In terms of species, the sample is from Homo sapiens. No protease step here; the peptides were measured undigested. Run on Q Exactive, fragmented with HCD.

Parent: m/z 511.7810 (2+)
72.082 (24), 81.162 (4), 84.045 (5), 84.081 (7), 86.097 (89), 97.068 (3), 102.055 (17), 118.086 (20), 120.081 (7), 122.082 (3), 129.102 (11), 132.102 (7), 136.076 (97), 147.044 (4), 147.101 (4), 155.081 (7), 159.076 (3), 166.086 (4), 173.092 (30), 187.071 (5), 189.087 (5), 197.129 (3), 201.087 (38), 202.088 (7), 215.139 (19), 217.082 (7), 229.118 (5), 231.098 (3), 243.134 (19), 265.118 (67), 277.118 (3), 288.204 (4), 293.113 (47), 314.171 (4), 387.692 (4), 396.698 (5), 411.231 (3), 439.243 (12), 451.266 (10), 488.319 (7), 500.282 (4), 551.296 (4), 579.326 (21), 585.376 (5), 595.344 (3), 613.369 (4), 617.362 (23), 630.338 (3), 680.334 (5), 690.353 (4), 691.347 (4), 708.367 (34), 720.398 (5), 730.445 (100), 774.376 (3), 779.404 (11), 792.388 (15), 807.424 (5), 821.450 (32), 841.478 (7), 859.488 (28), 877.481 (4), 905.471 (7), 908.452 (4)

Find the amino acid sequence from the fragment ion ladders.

The precursor is at m/z 511.7810, its charge is 2+, and its neutral mass is 1021.547 Da.

From a start of water plus a proton (19.018), the y ions read from the C-terminal end:
y1 118.086: +99.068 = V
y(n) 488.319: +370.233 = an unresolved gap
y(n) 617.362: +129.043 = E
y(n) 730.445: +113.083 = L/I
y(n) 859.488: +129.043 = E
Step from the last y ion to MH+: 163.07 = Y

b ions read from the N-terminal end; the starting point is a proton (1.007):
b2 293.113: +292.106 = possibly E + Y (order not shown)
b(n) 691.347: +398.234 = an unresolved gap
b(n) 792.388: +101.041 = T
b(n) 905.471: +113.083 = L/I
MH+ less water exceeds the last b ion by 99.07, corresponding to V

Joining the ladders at b 691.347 and y 488.319: 156.10 = R

The match is the peptide YEIERTIV. Its calculated mass is 1021.544 Da. The steps do not tell L from I, so the letters chosen there are not shown by the ladders.

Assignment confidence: near certain, 99%
Peak annotations:
immonium V: 72.082
immonium E-H2O: 84.045
immonium L/I: 86.097
immonium E: 102.055
y1: 118.086
immonium Y: 136.076
internal-TI-H2O: 197.129
internal-TI: 215.139
internal-EI: 243.134
a2: 265.118
b2: 293.113
b6-H2O++: 387.692
b6++: 396.698
y4: 488.319
internal-IERT: 500.282
y5: 617.362
b5: 691.347
y6: 730.445
b6-H2O: 774.376
b6: 792.388
y7-H2O: 841.478
y7: 859.488
a7: 877.481
b7: 905.471